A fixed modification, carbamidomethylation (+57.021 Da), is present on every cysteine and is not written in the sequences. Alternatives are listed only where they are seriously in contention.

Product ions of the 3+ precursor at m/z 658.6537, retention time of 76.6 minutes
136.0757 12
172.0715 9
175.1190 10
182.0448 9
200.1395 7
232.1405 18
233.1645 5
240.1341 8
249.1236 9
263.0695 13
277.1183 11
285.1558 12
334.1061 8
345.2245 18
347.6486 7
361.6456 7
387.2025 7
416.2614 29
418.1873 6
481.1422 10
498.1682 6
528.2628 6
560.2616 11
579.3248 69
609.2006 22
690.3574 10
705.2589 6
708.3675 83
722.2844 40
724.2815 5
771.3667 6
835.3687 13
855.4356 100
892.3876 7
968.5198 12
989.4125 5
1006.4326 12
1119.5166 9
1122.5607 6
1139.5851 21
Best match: DM[+15.9949]AM[+15.9949]QLLGNLFEYALGR
Estimated confidence: 0.99
Mods: oxidation on M2 and oxidation on M4
Chemical formula: C86H136N22O27S2
Matched intensity: 87%
Protein match: Threonine synthase (thrC, Q0K9F9)
Protein's organism: Cupriavidus necator
Order taken from the database: D1-M2
Matched peaks: y1 = 175.1190, y2 = 232.1405, y3 = 345.2245, y4 = 416.2614, y5 = 579.3248, y6 = 708.3675, y7 = 855.4356, y8 = 968.5198, y10 = 1139.5851, b2 = 263.0695, b3 = 334.1061, b4 = 481.1422, b5 = 609.2006, b6 = 722.2844, b7 = 835.3687, b8 = 892.3876, b9 = 1006.4326, b10 = 1119.5166, y6-H2O = 690.3574, y10-NH3 = 1122.5607, b6-NH3 = 705.2589, b7-CH4SO = 771.3667, b9-NH3 = 989.4125, GN internal = 172.0715, FE-CO internal = 249.1236, FE internal = 277.1183, LGN internal = 285.1558, Y immonium = 136.0757

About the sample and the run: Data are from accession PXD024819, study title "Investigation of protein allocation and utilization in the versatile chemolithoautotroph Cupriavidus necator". The origin of the sample is Cupriavidus necator H16. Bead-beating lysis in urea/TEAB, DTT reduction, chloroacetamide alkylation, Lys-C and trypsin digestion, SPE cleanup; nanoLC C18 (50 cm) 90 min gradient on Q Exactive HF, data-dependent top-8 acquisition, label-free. Experimental condition: strain: H16 (DSM 428); genome: GCA_000009285.2; material: whole cells; setting: chemostat steady state; medium: minimal medium, ammonium limitation (fructose carbon source); dilution rate: 0.20 per hour. Proteins were subjected to digestion with trypsin. Measured on Q Exactive HF (HCD).